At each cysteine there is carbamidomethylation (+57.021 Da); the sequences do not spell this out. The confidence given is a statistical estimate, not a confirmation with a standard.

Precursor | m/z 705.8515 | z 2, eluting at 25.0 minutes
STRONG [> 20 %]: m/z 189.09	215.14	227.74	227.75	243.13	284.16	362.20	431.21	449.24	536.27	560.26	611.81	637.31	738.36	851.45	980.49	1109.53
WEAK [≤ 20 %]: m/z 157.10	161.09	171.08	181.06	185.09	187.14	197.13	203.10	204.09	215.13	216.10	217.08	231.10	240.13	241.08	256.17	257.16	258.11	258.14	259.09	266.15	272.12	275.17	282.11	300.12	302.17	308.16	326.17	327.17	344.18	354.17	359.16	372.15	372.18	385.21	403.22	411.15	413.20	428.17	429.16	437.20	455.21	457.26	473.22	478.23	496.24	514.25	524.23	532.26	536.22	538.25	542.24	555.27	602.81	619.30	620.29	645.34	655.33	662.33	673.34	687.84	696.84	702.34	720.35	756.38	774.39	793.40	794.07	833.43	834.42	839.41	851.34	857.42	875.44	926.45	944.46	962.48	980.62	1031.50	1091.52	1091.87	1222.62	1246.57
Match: STIEEITTSSSQK
P(correct): 0.99
Modifications: none | Theoretical neutral mass: 1409.6886 Da | Precursor error: -0.1 ppm | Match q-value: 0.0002 | Residues the ladder does not order: Q12-K13
Assigned peaks: a2 (161.09), b2-H2O (171.08), internal TT-H2O (185.09), internal TI-CO (187.14), b2 (189.09), internal TI-H2O (197.13), internal TT (203.10), internal TI (215.14), internal SQ (216.10), internal EE-CO (231.10), internal EE-H2O (241.08), internal IE (243.13), y2-H2O (257.16), y2-NH3 (258.14), internal EE (259.09), y2 (275.17), b3-H2O (284.16), b3 (302.17), internal TIE-H2O (326.17), internal TIE (344.18), internal IEE-H2O (354.17), y3 (362.20), internal IEE (372.18), a4 (403.22), b4-H2O (413.20), b4 (431.21), y4 (449.24), internal TIEE (473.22), a5 (532.26), y5 (536.27), b5-H2O (542.24), y10^2+ (555.27), b5 (560.26), y11-H2O^2+ (602.81), y11^2+ (611.81), y6-H2O (619.30), y6-NH3 (620.29), y6 (637.31), a6 (645.34), b6-H2O (655.33), y12^2+ (662.33), b6 (673.34), precursor-H2O^2+ (696.84), y7-H2O (720.35), y7 (738.36), b7-H2O (756.38), b7 (774.39), y8-H2O (833.43), y8-NH3 (834.42), y8 (851.45), b8-H2O (857.42), b8 (875.44), b9-H2O (944.46), y9 (980.49), b10-H2O (1031.50), y10-H2O (1091.52), y10 (1109.53), y11 (1222.62), b12-H2O (1246.57)

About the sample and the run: The digesting enzyme was trypsin. The fragmentation method was HCD.